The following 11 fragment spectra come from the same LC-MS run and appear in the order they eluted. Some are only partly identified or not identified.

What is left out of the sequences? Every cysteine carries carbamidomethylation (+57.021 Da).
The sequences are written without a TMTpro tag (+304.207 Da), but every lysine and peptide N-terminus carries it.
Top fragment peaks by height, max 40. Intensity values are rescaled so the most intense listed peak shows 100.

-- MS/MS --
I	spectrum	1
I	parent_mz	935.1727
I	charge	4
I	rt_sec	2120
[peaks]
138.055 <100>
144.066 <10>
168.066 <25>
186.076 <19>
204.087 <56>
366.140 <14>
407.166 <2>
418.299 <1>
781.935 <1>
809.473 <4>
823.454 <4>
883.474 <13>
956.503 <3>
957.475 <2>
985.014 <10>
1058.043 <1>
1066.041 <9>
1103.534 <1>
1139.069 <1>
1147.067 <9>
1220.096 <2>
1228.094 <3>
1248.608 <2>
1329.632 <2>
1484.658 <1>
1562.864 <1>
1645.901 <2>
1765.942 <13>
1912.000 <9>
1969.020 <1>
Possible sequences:
* LYLDHNN[+2174.7983]LTR - high, 90%
PTMs: an N-glycan of composition HexNAc6Hex5Fuc1 on N7 | Mass error: +2.6 ppm | Backbone bonds with an ion: 2 of 9 | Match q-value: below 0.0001
Peaks accounted for: b1+ 418.299, b4+ 809.473, oxonium HexNAc fragment 138.055, oxonium HexNAc fragment 144.066, oxonium HexNAc-2H2O 168.066, oxonium HexNAc-H2O 186.076, oxonium HexNAc 204.087, oxonium HexHexNAc 366.140, Y0++ 781.935, Y1++ 883.474, Y1+Fuc++ 956.503, Y2++ 985.014, Y2+Fuc++ 1058.043, Y3++ 1066.041, Y4++ 1147.067, Y5++ 1228.094, Y0+ 1562.864, Y1+ 1765.942, Y1+Fuc+ 1912.000, Y2+ 1969.020

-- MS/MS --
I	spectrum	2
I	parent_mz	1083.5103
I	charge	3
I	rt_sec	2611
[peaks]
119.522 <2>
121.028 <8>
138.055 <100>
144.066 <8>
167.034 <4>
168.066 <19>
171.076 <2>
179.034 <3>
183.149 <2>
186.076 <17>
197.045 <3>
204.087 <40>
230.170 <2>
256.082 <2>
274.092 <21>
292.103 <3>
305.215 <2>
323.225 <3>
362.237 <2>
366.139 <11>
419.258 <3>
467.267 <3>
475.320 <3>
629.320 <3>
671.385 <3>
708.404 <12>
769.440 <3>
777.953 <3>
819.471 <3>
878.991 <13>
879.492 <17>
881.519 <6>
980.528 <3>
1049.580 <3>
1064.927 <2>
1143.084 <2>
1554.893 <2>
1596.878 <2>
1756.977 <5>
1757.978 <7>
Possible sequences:
* GGNVTLPCK with an N-glycan of about 1695 Da, composition not settled - high, 90%
Peaks accounted for: y3+ 708.404, b1+ 362.237, b2+ 419.258, oxonium HexNAc fragment 138.055, oxonium HexNAc fragment 144.066, oxonium HexNAc-2H2O 168.066, oxonium HexNAc-H2O 186.076, oxonium HexNAc 204.087, oxonium NeuAc-H2O 274.092, oxonium NeuAc 292.103, oxonium HexHexNAc 366.139, Y1++ 878.991, Y2++ 980.528, Y1+ 1756.977, intact tag 305.215, Y1++ iso1 879.492, Y1+ iso1 1757.978

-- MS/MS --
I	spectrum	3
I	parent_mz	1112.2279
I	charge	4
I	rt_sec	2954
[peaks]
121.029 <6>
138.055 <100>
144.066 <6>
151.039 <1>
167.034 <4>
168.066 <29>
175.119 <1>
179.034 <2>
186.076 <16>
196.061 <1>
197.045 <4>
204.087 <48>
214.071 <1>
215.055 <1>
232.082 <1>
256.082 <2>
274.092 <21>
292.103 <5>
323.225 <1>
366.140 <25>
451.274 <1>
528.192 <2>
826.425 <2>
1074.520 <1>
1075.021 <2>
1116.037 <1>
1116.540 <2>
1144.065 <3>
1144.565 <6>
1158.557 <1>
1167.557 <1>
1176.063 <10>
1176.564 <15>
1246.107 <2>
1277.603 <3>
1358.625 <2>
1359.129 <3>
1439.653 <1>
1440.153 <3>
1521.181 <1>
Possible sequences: unknown

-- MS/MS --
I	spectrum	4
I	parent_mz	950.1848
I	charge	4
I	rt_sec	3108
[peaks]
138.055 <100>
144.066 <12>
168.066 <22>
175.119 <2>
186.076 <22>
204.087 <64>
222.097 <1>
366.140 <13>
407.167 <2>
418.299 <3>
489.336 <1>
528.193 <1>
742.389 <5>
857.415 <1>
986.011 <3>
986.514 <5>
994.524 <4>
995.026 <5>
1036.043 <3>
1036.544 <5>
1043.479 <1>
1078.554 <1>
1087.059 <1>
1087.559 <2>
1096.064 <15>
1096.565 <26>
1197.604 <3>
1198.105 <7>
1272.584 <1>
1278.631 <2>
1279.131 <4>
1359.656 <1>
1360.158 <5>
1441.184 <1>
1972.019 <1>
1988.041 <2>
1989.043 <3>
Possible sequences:
* LANLTQGEDQYYLR, glycosylated (about 1810 Da of glycan, composition uncertain) - high, 90%
Peaks accounted for: y1+ 175.119, y5+ 742.389, y6+ 857.415, y8+ 1043.479, y10+ 1272.584, b1+ 418.299, b2+ 489.336, oxonium HexNAc fragment 138.055, oxonium HexNAc fragment 144.066, oxonium HexNAc-2H2O 168.066, oxonium HexNAc-H2O 186.076, oxonium HexNAc 204.087, oxonium HexHexNAc 366.140, oxonium Hex2HexNAc 528.193, Y0++ 994.524, Y1++ 1096.064, Y2++ 1197.604, Y3++ 1278.631, Y4++ 1359.656, Y0+ 1988.041, Y0++ iso1 995.026, Y1++ iso1 1096.565, Y2++ iso1 1198.105, Y3++ iso1 1279.131, Y0+ iso1 1989.043

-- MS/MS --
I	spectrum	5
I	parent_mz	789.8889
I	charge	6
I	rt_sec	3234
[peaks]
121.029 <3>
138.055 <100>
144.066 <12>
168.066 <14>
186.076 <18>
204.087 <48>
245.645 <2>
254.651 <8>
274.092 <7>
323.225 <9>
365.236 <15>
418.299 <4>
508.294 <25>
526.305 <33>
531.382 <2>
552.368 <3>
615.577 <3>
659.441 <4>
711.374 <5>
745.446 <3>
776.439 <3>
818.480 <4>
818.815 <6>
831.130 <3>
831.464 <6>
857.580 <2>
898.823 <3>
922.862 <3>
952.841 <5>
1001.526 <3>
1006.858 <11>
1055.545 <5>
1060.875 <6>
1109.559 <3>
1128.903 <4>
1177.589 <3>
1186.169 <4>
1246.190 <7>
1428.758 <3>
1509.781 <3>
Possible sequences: no peptide assigned

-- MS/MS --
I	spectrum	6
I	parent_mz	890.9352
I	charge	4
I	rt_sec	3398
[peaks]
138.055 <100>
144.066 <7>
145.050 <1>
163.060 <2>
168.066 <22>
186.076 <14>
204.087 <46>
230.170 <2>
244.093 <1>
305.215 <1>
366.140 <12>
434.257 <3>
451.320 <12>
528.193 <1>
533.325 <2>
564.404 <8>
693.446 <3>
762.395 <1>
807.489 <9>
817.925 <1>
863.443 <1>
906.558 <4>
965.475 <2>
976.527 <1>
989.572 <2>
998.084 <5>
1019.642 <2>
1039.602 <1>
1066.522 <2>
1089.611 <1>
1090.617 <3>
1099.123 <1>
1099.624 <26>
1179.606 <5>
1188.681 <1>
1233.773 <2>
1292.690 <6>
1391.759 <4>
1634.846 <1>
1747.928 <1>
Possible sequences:
* EVNDTLLVNELK plus an N-glycan near 1566 Da; its composition is open - high, 90%
Peaks accounted for: y1+ 451.320, y2+ 564.404, y3+ 693.446, y4+ 807.489, y5+ 906.558, y6+ 1019.642, y8+ 1233.773, b1+ 434.257, b2+ 533.325, b4+ 762.395, b5+ 863.443, b6+ 976.527, b7+ 1089.611, b8+ 1188.681, oxonium HexNAc fragment 138.055, oxonium HexNAc fragment 144.066, oxonium HexNAc-2H2O 168.066, oxonium HexNAc-H2O 186.076, oxonium HexNAc 204.087, oxonium HexHexNAc 366.140, oxonium Hex2HexNAc 528.193, Y0++ 998.084, Y1++ 1099.624, internal-NE 244.093, intact tag 305.215

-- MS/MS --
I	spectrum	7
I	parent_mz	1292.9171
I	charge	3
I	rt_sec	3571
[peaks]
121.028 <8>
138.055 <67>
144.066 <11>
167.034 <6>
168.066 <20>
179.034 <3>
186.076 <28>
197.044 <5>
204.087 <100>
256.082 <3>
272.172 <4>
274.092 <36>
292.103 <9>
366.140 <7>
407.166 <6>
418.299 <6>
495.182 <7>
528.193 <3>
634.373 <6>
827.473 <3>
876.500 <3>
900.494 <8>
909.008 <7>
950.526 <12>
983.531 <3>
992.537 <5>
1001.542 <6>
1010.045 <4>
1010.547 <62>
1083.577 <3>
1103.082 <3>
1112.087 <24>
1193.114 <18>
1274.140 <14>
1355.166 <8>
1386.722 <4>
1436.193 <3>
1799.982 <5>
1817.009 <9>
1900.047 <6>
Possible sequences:
* ITDIEN[+2059.7349]GSLANIPR - high, 90%
PTMs: an N-glycan of composition HexNAc4Hex5Fuc1NeuAc1 on N6 | Mass error: -1.8 ppm | Backbone bonds with an ion: 5 of 13 | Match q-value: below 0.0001
Peaks accounted for: y2+ 272.172, y8+ 827.473, b1+ 418.299, b3+ 634.373, b5+ 876.500, oxonium HexNAc fragment 138.055, oxonium HexNAc fragment 144.066, oxonium HexNAc-2H2O 168.066, oxonium HexNAc-H2O 186.076, oxonium HexNAc 204.087, oxonium NeuAc-H2O 274.092, oxonium NeuAc 292.103, oxonium HexHexNAc 366.140, oxonium Hex2HexNAc 528.193, Y0++ 909.008, Y1++ 1010.547, Y1+Fuc++ 1083.577, Y2++ 1112.087, Y3++ 1193.114, Y4++ 1274.140, Y5++ 1355.166, Y0+ 1817.009

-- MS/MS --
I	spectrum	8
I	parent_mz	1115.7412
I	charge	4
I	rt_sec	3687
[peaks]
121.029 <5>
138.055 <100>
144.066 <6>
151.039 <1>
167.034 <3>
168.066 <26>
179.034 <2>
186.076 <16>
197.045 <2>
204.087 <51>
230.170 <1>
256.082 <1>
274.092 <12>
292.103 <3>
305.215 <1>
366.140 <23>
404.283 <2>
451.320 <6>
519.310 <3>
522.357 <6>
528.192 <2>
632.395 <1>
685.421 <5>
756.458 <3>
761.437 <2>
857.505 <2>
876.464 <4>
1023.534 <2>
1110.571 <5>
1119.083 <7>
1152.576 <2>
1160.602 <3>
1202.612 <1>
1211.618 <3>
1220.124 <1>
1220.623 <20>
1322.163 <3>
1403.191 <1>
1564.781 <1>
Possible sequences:
* VDLEDFENNTAYAK, glycosylated (about 2223 Da of glycan, composition uncertain) - high, 90%
Peaks accounted for: y1+ 451.320, y2+ 522.357, y3+ 685.421, y4+ 756.458, y5+ 857.505, b1+ 404.283, b2+ 519.310, b3+ 632.395, b4+ 761.437, b5+ 876.464, b6+ 1023.534, b7+ 1152.576, oxonium HexNAc fragment 138.055, oxonium HexNAc fragment 144.066, oxonium HexNAc-2H2O 168.066, oxonium HexNAc-H2O 186.076, oxonium HexNAc 204.087, oxonium HexHexNAc 366.140, oxonium Hex2HexNAc 528.192, Y0++ 1119.083, Y1++ 1220.623, Y2++ 1322.163, Y3++ 1403.191, intact tag 305.215

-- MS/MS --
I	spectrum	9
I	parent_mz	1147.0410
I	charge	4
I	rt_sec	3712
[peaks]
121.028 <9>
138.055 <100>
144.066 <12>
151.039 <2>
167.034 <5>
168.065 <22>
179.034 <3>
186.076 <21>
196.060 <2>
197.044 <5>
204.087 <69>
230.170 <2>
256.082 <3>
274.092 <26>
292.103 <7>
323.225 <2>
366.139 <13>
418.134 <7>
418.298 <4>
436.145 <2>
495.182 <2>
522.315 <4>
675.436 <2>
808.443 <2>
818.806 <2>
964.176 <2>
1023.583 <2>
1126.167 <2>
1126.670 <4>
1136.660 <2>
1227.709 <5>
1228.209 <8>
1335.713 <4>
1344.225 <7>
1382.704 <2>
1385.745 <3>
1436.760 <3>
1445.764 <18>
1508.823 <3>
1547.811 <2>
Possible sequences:
* LGLSFNSISAVDN[+1897.6821]GSLANTPHLR - high, 90%
PTMs: an N-glycan of composition HexNAc4Hex4Fuc1NeuAc1 on N13 | Mass error: +3.6 ppm | Backbone bonds with an ion: 7 of 22 | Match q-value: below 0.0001
Peaks accounted for: y4+ 522.315, y7+ 808.443, b1+ 418.298, b4+ 675.436, b7+ 1023.583, b8+ 1136.660, b12+ 1508.823, oxonium HexNAc fragment 138.055, oxonium HexNAc fragment 144.066, oxonium HexNAc-2H2O 168.065, oxonium HexNAc-H2O 186.076, oxonium HexNAc 204.087, oxonium NeuAc-H2O 274.092, oxonium NeuAc 292.103, oxonium HexHexNAc 366.139, Y1+++ 964.176, Y0++ 1344.225, Y1++ 1445.764

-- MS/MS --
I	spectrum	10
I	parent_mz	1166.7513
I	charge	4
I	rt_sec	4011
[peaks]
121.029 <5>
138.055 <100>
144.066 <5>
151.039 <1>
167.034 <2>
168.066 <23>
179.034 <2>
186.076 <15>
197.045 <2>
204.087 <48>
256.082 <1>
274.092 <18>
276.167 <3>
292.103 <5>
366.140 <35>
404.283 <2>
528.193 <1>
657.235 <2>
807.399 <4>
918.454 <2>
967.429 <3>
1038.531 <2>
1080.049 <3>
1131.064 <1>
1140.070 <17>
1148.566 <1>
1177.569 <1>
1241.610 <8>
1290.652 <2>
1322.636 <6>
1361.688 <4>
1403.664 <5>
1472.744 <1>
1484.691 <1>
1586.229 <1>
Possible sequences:
* VCQDCPLLAPLNDTR, glycosylated (about 2588 Da of glycan, composition uncertain) - high, 90%
Peaks accounted for: y2+ 276.167, b1+ 404.283, b4+ 807.399, b5+ 967.429, b7+ 1177.569, b8+ 1290.652, b9+ 1361.688, oxonium HexNAc fragment 138.055, oxonium HexNAc fragment 144.066, oxonium HexNAc-2H2O 168.066, oxonium HexNAc-H2O 186.076, oxonium HexNAc 204.087, oxonium HexHexNAc 366.140, oxonium Hex2HexNAc 528.193, Y0++ 1038.531, Y1++ 1140.070, Y2++ 1241.610, Y3++ 1322.636, Y4++ 1403.664, Y5++ 1484.691

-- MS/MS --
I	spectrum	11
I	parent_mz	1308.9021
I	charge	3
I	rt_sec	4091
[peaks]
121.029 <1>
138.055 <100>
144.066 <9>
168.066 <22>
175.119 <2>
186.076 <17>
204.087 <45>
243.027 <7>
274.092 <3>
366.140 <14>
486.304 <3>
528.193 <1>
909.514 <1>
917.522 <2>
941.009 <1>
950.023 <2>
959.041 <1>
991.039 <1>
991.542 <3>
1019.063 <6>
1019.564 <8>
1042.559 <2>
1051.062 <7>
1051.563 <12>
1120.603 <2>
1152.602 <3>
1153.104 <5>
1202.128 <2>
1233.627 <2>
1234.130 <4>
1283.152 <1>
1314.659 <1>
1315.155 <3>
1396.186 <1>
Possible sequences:
* M[+15.9949]IENGSLSFLPTLR with an N-glycan of about 2027 Da, composition not settled - high, 90%
Peaks accounted for: y1+ 175.119, y4+ 486.304, b8+ 1152.602, oxonium HexNAc fragment 138.055, oxonium HexNAc fragment 144.066, oxonium HexNAc-2H2O 168.066, oxonium HexNAc-H2O 186.076, oxonium HexNAc 204.087, oxonium HexHexNAc 366.140, oxonium Hex2HexNAc 528.193, Y1++ 1051.062, Y3++ 1233.627, Y4++ 1314.659, Y1++ iso1 1051.563, Y3++ iso1 1234.130, Y4++ iso1 1315.155

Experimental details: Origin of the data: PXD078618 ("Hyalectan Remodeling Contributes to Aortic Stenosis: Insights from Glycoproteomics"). Species of origin: Homo sapiens. The sample: material: aortic valve leaflet; extract: guanidine HCl extract, glycopeptide enriched (HILIC-Z); multiplexed groups: control valve, noncalcified and calcified regions of diseased valve, pooled reference. The sample was digested using trypsin. Acquisition: HCD on Orbitrap Ascend.